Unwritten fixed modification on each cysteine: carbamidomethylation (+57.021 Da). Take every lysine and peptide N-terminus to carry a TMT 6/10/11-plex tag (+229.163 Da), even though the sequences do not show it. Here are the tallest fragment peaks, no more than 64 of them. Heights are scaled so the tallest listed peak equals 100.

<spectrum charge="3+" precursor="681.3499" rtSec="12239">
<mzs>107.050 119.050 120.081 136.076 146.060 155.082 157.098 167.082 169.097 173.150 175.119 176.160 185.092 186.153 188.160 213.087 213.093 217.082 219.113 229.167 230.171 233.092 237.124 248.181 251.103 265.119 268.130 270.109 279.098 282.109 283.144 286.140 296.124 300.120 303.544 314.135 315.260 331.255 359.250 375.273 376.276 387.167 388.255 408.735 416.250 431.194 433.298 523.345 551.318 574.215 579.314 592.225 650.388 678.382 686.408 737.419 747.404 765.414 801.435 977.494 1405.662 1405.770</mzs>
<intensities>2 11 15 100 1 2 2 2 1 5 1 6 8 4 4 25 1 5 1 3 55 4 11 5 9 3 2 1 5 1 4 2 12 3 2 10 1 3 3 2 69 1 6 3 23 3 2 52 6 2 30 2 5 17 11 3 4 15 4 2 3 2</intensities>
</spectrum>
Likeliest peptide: WYVSPDTYDYFK
Match probability: 99%
Modifications: only the fixed ones | Chemical formula: C94[13C]8H138N16[15N]2O26 | Precursor error: +2.0 ppm | Intensity explained: 86% | Cleavages seen: 9 of 11 | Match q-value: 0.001 | From protein: Transketolase (EMIHUDRAFT_437959, R1DMT8) | Residues: 326-337 | Protein's organism: Emiliania huxleyi | Order not fixed by the main ion series: P5-D6, T7-Y8
Peak annotations: 376.276 y1, 523.345 y2, 686.408 y3, 801.435 y4, 416.250 b1, 579.314 b2, 678.382 b3, 765.414 b4, 977.494 b6, 359.250 y1-17, 747.404 b4-18, 388.255 a1, 551.318 a2, 650.388 a3, 737.419 a4, 157.098 int SP-28, 167.082 int SP-18, 185.092 int SP, 213.087 int PD, 217.082 int DT, 237.124 int TY-28, 251.103 int YD-28, 265.119 int TY, 279.098 int YD, 282.109 int SPD-18, 296.124 int PDT-18, 300.120 int SPD, 314.135 int PDT, 592.225 int PDTYD, 120.081 imm(F), 136.076 imm(Y), 230.171 cleaved tag

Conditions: Sample origin: Emiliania huxleyi. Digestion: trypsin. The measurements used Q Exactive HF as the mass spectrometer and HCD for fragmentation.